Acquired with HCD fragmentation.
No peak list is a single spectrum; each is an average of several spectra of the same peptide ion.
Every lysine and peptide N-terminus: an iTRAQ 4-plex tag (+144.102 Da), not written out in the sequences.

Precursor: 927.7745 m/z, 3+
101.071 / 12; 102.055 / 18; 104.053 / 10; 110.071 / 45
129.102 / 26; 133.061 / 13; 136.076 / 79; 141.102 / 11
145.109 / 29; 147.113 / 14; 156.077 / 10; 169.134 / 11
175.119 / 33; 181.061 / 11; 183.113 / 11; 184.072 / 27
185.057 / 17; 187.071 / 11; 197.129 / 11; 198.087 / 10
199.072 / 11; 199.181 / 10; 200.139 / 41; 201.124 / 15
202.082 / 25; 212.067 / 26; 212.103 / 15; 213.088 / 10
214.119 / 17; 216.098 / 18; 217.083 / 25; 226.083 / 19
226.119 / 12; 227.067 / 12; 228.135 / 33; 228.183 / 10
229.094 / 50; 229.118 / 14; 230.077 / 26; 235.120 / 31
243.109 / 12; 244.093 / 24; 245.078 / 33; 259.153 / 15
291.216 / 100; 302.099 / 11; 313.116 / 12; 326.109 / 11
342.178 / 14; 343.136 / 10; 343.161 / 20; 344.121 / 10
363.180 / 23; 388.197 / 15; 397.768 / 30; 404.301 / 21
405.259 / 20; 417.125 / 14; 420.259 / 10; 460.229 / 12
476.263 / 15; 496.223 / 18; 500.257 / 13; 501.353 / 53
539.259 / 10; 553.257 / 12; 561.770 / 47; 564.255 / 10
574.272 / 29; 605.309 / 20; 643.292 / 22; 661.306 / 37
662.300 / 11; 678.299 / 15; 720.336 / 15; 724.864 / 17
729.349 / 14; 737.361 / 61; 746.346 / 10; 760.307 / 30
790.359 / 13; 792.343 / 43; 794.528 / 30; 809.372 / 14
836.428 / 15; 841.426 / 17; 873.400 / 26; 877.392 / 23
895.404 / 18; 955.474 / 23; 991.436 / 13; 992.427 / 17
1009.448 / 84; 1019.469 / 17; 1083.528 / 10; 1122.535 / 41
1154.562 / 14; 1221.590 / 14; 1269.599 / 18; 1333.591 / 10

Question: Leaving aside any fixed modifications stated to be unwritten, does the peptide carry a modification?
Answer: Yes, the following: oxidation on M22.

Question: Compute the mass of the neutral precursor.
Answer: In daltons, 2780.302, from (m/z − 1.00728) × 3.

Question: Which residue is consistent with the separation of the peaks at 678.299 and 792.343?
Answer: Here the gap is 114.044, a match for asparagine (N) with its residue mass of 114.043.

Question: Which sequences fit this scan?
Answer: SNNNSFSNIVNIDAQNINNNQM[+15.9949]R
How sure: 99%

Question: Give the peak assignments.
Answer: 1009.448 b8; 792.343 y6; 1122.535 b9; 661.306 b5; 175.119 y1; 145.109 whole tag; 574.272 b4; 877.392 b7-18; 955.474 y8-64; 643.292 b5-18; 343.161 int. NID; 895.404 b7; 1269.599 y11-64; 992.427 b8-17; 841.426 y7-64; 1019.469 y8; 678.299 y5; 1154.562 y10-64; 342.178 int. NIN; 1221.590 b10; 500.257 y4-64; 790.359 b6-18; 991.436 b8-18; 460.229 b3; 101.071 imm(Q); 662.300 b5 13C; 564.255 y4; 1083.528 y9-64; 343.136 int. NNN; 104.053 imm(M); 1333.591 y11